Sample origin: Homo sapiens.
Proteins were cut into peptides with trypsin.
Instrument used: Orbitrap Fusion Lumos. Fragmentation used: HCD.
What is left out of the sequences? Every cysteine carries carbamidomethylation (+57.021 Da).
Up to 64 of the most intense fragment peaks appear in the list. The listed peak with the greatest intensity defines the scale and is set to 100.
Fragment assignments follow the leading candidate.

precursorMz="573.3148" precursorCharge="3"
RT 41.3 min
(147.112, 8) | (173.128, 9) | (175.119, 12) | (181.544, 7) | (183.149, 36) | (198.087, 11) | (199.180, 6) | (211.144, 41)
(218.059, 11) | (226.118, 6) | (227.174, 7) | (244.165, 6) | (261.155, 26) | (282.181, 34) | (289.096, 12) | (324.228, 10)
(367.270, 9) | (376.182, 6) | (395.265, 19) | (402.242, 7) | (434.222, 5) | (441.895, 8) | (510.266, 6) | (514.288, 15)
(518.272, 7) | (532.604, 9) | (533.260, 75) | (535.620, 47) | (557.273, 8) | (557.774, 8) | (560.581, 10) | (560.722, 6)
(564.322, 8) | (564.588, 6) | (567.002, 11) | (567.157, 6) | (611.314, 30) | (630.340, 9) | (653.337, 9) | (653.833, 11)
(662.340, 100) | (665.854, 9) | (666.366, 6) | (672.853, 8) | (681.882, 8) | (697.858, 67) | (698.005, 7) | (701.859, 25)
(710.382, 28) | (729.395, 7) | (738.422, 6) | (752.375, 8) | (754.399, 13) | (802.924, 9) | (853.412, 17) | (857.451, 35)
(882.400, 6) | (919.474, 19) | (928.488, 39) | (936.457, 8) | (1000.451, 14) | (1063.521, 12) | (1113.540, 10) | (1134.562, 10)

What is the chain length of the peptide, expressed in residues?
Peptide length = 16 residues.

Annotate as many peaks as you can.
ion	m/z
y1	147.112
y2	261.155
y3	376.182
y8	853.412
y9	1000.451
y10	1113.540
y10 2+	557.273
y12 2+	662.340
y13 2+	697.858
y14 2+	754.399
y15 2+	802.924
y15 3+	535.620
b2	211.144
b3	324.228
b4	395.265
b14 2+	729.395
y9-CH4SO	936.457
y12-CH4SO 2+	630.340
y12-H2O 2+	653.337
y13-CH4SO 2+	665.854
a2	183.149
a4	367.270
internal PIA	282.181
y10 2+ isotope	557.774
y12-H2O 2+ isotope	653.833

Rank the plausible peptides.
- LPIAPLIM(+15.99)GSHPVDNK [very strong]